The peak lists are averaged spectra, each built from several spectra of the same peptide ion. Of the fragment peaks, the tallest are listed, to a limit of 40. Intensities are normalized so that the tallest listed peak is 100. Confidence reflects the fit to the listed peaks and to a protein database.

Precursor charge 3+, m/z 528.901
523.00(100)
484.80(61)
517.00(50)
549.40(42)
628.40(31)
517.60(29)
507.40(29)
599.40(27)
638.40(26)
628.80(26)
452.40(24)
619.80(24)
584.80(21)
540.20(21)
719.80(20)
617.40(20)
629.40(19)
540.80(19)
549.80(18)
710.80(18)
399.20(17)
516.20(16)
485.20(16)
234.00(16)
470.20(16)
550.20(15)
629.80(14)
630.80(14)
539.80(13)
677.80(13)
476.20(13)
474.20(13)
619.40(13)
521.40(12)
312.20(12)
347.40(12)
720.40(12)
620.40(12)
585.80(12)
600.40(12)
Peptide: ETVSAESDQMC[Carbamidomethyl]LSK (0.99)
Elemental formula: C62H105N17O27S2
Matched intensity: 50%
From protein: Elongation factor 2b (eef2b, Q6P3J5)
Protein's organism: Danio rerio
Order not fixed by the main ion series: E1-T2, S7-Q9, L12-K14
Peaks accounted for: y3 (347.40), y4 (507.40), y5 (638.40), y8++ (484.80), y9++ (549.40), y10++ (584.80), y11++ (628.40), y12++ (677.80), b6 (617.40), b9++ (474.20), b10++ (539.80), b3-H2O (312.20), b4-H2O (399.20), b6-H2O (599.40), precursor-H2O+++ (523.00), b6-H2O iso1 (600.40)

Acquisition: Organism(s): Danio rerio. Peptides were fragmented with CID. Fragment m/z values are accurate only to about 0.5.